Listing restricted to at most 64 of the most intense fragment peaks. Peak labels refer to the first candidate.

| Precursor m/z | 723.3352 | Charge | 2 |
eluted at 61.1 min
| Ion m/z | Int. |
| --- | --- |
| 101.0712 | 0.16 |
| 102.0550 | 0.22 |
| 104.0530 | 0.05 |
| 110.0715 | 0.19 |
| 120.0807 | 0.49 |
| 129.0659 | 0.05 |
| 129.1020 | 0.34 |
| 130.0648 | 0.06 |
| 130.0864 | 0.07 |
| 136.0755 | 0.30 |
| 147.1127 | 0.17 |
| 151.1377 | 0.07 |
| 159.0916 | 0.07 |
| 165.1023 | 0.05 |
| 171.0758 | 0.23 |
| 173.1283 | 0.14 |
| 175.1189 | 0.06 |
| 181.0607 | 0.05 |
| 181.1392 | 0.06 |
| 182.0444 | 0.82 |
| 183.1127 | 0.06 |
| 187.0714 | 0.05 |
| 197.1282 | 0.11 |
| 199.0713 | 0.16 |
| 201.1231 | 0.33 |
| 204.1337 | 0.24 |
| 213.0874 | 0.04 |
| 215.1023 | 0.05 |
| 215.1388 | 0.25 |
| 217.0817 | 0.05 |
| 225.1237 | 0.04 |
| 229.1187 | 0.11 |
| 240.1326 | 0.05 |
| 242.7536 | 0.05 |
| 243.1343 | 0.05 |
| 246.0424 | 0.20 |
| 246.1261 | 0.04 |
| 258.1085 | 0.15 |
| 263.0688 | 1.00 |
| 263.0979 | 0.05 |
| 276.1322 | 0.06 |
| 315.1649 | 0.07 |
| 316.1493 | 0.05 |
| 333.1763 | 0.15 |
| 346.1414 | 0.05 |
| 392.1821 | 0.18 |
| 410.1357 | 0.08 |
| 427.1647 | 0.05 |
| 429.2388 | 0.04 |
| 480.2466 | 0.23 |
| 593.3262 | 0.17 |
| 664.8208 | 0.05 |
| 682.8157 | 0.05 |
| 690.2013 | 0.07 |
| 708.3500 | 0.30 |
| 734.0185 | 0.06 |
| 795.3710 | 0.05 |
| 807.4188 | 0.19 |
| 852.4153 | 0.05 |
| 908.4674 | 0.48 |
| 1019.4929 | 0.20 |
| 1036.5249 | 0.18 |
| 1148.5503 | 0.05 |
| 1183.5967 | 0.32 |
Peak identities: 263.0688 = b2, 120.0807 = immonium F, 908.4674 = y8, 129.1020 = y1-H2O, 201.1231 = int(TV), 1183.5967 = y10, 708.3500 = y6, 204.1337 = y2, 480.2466 = y4, 102.0550 = immonium E, 1019.4929 = y9-NH3, 807.4188 = y7, 1036.5249 = y9, 593.3262 = y5, 147.1127 = y1, 199.0713 = b2-CH4SO, 101.0712 = immonium Q, 333.1763 = y3, 173.1283 = int(TV-CO), 229.1187 = int(DL), 410.1357 = b3, 130.0864 = y1-NH3, 315.1649 = y3-H2O, 183.1127 = int(TV-H2O), 276.1322 = int(FQ), 187.0714 = int(EG), 316.1493 = y3-NH3, 215.1023 = int(VD), 104.0530 = immonium M
Candidate: DM(+15.99)FQTVDLFEGK
How sure: 0.99
Mods: oxidation on M2
Elemental formula: C64H96N14O22S
Intensity explained: 62%
Bonds covered: 10 of 11
Precursor neutral mass: 1444.656 Da

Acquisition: Sample species: Homo sapiens. The sample: strain: HCA2-hTert; material: primary fibroblasts; genotype: wild type; treatment: heavy SILAC labeling (13C6 Arg, 13C6 Lys); time: 4 days of labeling; medium: SILAC MEM with 15% dialyzed FBS; setting: confluent quiescent culture; fraction: 3. Spectra were acquired by HCD fragmentation.